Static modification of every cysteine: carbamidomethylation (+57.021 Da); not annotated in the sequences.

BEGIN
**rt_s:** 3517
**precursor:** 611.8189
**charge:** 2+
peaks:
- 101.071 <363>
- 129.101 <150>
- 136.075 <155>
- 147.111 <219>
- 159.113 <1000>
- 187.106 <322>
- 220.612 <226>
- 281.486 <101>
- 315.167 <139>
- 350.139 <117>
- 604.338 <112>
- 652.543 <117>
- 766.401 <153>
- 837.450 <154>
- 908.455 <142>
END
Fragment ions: y1 +K at 147.11, y6 at 766.40, y7 +A at 837.45, y8 +A at 908.46, b2 +SV at 187.11, b3 +Q at 315.17, y1-H2O at 129.10, a2 at 159.11, imm(Q) at 101.07, imm(Y) at 136.08
Suggested sequence: SVQAAYDELVK [almost certain, 99%]
PTMs: none; Chemical formula: C54H87N13O19; Share of listed intensity explained: 81%; Protein match: DegV domain-containing protein SP_0742 (SP_0742, Q97RQ6); Protein's organism: Streptococcus pneumoniae; Observed mass: 1221.623 Da; Order not fixed by the main ion series: S1-V2, Y6-V10

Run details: This one is from Streptococcus pneumoniae TIGR4. The sample: strain: TIGR4; material: purified 70S ribosome; extract: in-gel trypsin digest, three gel slices. The proteins underwent trypsin digestion. MS instrument: Q Exactive HF.